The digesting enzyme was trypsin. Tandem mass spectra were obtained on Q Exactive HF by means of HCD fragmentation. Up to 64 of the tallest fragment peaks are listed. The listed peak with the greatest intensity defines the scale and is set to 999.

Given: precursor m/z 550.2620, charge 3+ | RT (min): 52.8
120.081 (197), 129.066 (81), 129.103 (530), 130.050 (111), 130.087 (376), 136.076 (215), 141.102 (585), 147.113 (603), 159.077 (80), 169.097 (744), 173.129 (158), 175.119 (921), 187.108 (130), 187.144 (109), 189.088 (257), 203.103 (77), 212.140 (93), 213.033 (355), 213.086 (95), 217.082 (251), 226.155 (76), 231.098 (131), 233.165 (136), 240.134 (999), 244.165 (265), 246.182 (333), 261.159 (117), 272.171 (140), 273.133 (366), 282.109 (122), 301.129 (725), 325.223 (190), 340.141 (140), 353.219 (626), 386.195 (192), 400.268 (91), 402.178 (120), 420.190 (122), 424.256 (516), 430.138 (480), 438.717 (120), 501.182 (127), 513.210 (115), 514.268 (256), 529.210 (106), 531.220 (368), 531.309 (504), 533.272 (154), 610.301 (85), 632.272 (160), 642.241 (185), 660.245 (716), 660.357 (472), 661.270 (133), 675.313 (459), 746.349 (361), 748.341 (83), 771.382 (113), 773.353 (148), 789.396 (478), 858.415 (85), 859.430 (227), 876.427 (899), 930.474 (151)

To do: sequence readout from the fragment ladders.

With a charge of 3+, the precursor at m/z 550.2620 amounts to 1647.764 Da as a neutral molecule.

y series, reading in from the C-terminus, initial value water plus a proton (19.018):
y1 147.113: +128.095 = K
y2 244.165: +97.052 = P
y3 400.268: +156.103 = R
y4 531.309: +131.041 = M
y5 660.357: +129.048 = E
y6 789.396: +129.039 = E
y7 876.427: +87.031 = S
From the final y ion to the whole peptide (MH+): 772.34 = residues not identified by this step

With a proton (1.007) as the starting point, the b ladder from the N-terminus reads:
b2 301.129: +300.122 = a gap that fits H + Y, or N + W (order open)
b3 402.178: +101.049 = T
b4 531.220: +129.042 = E
b6 773.353: +242.133 = a gap that fits E + L/I, or K + N (order open)

So far the sequence reads (300.122 Da)TE(242.133 Da)SEEMRPK, with masses in place of the unread parts.

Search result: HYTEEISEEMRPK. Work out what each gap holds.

300.122 = HY (calculated 300.122)
242.133 = EI (calculated 242.127)
The peptide's calculated mass is 1647.756 Da.

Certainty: almost certain
Explained peaks:
* 147.11 = y1
* 244.17 = y2
* 400.27 = y3
* 531.31 = y4
* 660.36 = y5
* 789.40 = y6
* 876.43 = y7
* 438.72 = y7++
* 301.13 = b2
* 402.18 = b3
* 531.22 = b4
* 773.35 = b6
* 129.10 = y1-H2O
* 130.09 = y1-NH3
* 226.16 = y2-H2O
* 771.38 = y6-H2O
* 386.20 = y6-H2O++
* 858.42 = y7-H2O
* 513.21 = b4-H2O
* 273.13 = a2
* 136.08 = imm Y